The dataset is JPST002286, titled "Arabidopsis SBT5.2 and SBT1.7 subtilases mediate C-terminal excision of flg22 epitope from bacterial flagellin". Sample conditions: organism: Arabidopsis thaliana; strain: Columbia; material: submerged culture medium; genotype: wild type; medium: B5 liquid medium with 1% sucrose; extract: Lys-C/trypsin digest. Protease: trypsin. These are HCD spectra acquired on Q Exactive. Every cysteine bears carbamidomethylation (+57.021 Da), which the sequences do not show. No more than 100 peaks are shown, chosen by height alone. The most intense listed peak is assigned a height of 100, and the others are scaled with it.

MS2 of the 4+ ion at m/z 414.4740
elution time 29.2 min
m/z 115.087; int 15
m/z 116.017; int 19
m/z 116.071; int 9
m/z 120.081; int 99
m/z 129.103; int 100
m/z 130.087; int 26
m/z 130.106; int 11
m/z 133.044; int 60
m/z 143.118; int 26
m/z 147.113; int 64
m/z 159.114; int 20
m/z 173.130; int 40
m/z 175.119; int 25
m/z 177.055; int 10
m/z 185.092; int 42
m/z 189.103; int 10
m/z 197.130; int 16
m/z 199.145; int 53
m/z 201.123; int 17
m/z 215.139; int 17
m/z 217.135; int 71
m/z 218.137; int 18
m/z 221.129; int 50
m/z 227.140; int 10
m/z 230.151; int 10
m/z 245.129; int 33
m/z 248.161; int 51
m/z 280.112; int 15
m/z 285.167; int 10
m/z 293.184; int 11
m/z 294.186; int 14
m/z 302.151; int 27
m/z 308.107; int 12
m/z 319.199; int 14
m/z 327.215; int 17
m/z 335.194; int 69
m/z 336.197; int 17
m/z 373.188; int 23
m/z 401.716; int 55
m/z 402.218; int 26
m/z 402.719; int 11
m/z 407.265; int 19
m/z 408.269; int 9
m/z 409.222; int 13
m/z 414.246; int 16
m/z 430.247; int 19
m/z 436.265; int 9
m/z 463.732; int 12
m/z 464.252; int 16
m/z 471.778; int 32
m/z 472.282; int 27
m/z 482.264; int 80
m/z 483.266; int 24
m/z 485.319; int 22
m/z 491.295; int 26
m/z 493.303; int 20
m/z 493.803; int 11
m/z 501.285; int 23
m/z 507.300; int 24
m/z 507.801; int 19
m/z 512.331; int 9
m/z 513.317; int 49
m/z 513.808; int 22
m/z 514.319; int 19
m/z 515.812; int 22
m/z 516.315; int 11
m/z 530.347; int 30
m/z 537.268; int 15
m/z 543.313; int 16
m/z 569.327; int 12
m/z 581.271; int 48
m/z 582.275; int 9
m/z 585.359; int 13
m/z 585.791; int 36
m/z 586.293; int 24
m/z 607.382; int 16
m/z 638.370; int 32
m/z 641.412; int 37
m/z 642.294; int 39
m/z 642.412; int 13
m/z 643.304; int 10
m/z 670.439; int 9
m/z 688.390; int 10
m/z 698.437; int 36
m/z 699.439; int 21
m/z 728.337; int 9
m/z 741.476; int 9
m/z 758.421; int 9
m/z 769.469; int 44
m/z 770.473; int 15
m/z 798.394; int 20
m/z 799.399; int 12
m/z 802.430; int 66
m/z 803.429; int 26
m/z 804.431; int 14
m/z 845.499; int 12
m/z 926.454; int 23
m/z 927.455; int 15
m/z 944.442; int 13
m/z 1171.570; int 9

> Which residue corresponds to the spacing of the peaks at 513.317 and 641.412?
Gap 128.095: lysine (K), residue mass 128.095.

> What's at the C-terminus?
It is lysine (K).

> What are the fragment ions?
y1 (147.113) | y2 (248.161) | y3 (335.194) | y4 (482.264) | y5 (642.294) | b3 (327.215) | b5 (513.317) | b6 (641.412) | b9^2+ (471.778) | b10^2+ (507.300) | y1-H2O (129.103) | y1-NH3 (130.087) | y2-H2O (230.151) | y2-NH3^2+ (116.071) | y4-H2O (464.252) | a5 (485.319) | int. PFG (302.151) | int. PFGA (373.188) | int. KPFG (430.247) | F immonium (120.081) | C(cam) immonium (133.044) | y1-H2O isotope (130.106) | y3 isotope (336.197) | b9^2+ isotope (472.282) | y4 isotope (483.266) | b10^2+ isotope (507.801) | b5 isotope (514.319) | b6 isotope (642.412)

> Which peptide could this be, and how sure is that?
1) RVASVKPFGACFSTK, 99%

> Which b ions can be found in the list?
b3, b5, b6, b9 and b10.

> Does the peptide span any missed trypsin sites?
1: after R1.

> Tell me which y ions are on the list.
y1, y2, y3, y4 and y5.